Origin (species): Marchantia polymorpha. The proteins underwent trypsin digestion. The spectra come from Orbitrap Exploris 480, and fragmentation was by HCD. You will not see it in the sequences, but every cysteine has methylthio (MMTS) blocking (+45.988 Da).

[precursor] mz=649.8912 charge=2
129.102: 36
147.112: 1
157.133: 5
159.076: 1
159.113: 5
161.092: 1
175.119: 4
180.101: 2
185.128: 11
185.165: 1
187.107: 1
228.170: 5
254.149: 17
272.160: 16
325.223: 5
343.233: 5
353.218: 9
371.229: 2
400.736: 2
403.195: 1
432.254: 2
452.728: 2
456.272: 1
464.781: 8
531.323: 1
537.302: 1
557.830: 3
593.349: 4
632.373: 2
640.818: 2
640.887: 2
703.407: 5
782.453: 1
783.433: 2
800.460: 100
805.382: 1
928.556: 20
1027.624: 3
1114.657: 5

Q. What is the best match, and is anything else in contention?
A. LASVKPATVSVAR
Chance of being right: 0.99

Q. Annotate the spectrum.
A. 157.133: a2; 159.076: internal-AS; 159.113: internal-SV-CO; 175.119: y1; 185.128: b2; 187.107: internal-SV; 228.170: internal-VK; 254.149: b3-H2O; 272.160: b3; 325.223: internal-VKP; 343.233: a4; 353.218: b4-H2O; 371.229: b4; 400.736: y8^2; 432.254: y4; 456.272: y9-NH3^2; 464.781: y9^2; 531.323: y5; 557.830: y11^2; 593.349: y12^2; 632.373: y6; 640.887: prec-H2O^2; 703.407: y7; 782.453: y8-H2O; 783.433: y8-NH3; 800.460: y8; 928.556: y9; 1027.624: y10; 1114.657: y11